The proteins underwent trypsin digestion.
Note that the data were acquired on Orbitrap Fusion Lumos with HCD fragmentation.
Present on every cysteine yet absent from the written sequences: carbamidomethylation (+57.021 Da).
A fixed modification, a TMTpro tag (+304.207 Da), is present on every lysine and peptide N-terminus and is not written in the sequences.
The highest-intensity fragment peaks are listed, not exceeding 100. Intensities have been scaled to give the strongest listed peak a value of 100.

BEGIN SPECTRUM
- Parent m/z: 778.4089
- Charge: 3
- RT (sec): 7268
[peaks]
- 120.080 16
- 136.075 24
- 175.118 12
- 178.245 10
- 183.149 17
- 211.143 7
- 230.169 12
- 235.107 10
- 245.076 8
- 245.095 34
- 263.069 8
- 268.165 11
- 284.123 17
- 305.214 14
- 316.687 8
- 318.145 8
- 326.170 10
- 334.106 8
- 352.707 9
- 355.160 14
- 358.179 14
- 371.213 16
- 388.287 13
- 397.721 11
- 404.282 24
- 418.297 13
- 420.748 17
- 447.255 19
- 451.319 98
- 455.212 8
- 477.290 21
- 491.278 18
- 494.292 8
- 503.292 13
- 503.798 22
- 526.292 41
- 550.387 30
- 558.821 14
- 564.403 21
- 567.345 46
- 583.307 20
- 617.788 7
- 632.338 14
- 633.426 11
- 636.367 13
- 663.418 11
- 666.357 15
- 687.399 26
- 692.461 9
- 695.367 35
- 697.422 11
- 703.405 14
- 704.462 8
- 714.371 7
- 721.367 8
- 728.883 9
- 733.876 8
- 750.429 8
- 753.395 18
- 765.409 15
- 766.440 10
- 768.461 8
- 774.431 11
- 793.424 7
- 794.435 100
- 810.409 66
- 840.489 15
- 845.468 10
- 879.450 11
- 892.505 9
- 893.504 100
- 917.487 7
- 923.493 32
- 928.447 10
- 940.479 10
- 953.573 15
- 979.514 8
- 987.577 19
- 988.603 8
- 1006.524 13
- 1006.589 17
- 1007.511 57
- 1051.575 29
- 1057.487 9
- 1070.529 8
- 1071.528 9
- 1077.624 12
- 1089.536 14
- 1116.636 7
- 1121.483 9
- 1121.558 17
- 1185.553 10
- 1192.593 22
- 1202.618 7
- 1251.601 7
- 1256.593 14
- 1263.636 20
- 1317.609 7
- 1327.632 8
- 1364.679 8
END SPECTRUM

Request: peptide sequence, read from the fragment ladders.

The neutral mass calculated from the precursor m/z 778.4089 and charge 3+ is 2332.205 Da.

y ladder, starting at 19.018 for water plus a proton, read from the C-terminus:
y1 175.118: +156.100 = R
y(n) 503.292: +328.174 = unidentified residues
y(n) 666.357: +163.065 = Y
y(n) 753.395: +87.038 = S
y(n) 810.409: +57.014 = G
y(n) 923.493: +113.084 = L/I
y(n) 1070.529: +147.036 = M(+15.99)
y(n) 1185.553: +115.024 = D
y(n) 1256.593: +71.040 = A
y(n) 1327.632: +71.039 = A
From the last y ion up to MH+: 1005.58 = unidentified residues

Series: b; read from: N-terminus; start: a proton (1.007):
b(n) 695.367: +694.360 = unidentified residues
b(n) 794.435: +99.068 = V
b(n) 893.504: +99.069 = V
b(n) 1006.589: +113.085 = L/I
b(n) 1077.624: +71.035 = A

Result: [694.360 Da]VVLAADM[Oxidation]LGSY[328.174 Da]R, incomplete where a mass is shown. Any L could be I.

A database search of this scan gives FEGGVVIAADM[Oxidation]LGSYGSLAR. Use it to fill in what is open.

694.360 = [TMTpro]-FEGG (calculated 694.361)
328.174 = GSLA (calculated 328.175)
The peptide's calculated mass is 2332.206 Da.

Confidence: 99%
Annotated peaks:
175.12 → y1
503.29 → y5
666.36 → y6
753.40 → y7
810.41 → y8
923.49 → y9
1070.53 → y10
1185.55 → y11
1256.59 → y12
1327.63 → y13
695.37 → b4
794.44 → b5
893.50 → b6
1006.59 → b7
1077.62 → b8
1006.52 → y10-CH4SO
1121.56 → y11-CH4SO
1192.59 → y12-CH4SO
1263.64 → y13-CH4SO
766.44 → a5
334.11 → ADM[Oxidation] internal
120.08 → F immonium
136.08 → Y immonium
305.21 → whole tag
1071.53 → y10 isotope